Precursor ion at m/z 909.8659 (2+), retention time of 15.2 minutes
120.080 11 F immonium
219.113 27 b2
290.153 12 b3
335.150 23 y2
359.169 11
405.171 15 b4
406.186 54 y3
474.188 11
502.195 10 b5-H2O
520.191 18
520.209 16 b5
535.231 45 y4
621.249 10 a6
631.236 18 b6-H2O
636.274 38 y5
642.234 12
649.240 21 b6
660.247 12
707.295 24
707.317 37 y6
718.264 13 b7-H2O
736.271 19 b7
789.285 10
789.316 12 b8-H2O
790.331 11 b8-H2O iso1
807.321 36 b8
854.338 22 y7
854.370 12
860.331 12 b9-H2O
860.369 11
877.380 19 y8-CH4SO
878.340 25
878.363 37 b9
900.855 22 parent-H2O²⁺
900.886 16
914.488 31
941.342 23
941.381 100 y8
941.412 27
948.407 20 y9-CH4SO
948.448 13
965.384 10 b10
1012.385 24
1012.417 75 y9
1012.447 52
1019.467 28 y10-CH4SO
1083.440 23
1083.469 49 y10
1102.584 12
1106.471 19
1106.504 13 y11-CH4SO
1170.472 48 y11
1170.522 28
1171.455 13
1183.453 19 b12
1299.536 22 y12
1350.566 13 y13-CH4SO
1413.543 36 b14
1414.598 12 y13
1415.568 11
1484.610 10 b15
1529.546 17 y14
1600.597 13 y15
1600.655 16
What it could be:
* FAADDESAASM(ox)ATEAC(cam)R (0.99)
Mods: oxidation on M11 and carbamidomethylation on C16
Molecular formula: C71H111N21O31S2
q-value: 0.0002
Measured neutral mass: 1817.717 Da

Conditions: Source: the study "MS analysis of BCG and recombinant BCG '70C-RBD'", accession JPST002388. Recorded for this sample: organism: Mycobacterium bovis BCG; medium: Sauton medium; extract: SDS-PAGE gel band, in-gel trypsin digest. Protein digestion was performed with trypsin. Instrument for these spectra: TripleTOF 5600.